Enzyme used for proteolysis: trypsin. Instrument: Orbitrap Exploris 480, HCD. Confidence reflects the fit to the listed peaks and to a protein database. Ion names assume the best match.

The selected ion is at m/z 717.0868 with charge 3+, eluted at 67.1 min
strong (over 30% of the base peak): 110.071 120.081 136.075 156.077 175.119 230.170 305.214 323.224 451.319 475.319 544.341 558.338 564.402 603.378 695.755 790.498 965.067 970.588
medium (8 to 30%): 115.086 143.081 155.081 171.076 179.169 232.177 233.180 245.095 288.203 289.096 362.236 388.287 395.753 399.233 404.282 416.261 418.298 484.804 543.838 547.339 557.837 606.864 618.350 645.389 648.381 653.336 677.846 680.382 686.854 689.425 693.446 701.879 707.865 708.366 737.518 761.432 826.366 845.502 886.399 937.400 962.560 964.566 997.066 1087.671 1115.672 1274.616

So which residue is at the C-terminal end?
K, lysine.

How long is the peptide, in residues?
Its length is 11 residues.

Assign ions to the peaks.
[(451.319, "y1 +K[TMTpro]"), (564.402, "y2 +L"), (693.446, "y3 +E"), (790.498, "y4 +P"), (395.753, "y4(2+)"), (737.518, "b1 +[TMTpro]-K[TMTpro]"), (484.804, "b4(2+) +SGS"), (1115.672, "b5 +F"), (558.338, "b5(2+)"), (606.864, "b6(2+) +P"), (680.382, "b7(2+) +M[Oxidation]"), (970.588, "y6-CH4SO"), (1087.671, "a5"), (695.755, "precursor-CH4SO(3+)"), (120.081, "imm. F"), (305.214, "whole tag")]

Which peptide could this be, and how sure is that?
[TMTpro]-K[TMTpro]SGSFPM[Oxidation]PELK[TMTpro]
Confidence: 99%

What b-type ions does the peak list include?
b1, b4, b5, b6 and b7.

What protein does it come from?
Integrin alpha-1 (ITGA1, P56199), residues 991 to 1001.

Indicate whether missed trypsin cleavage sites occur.
Missed cleavages: 1; C-terminal to K1.

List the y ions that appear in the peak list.
y1, y2, y3 and y4.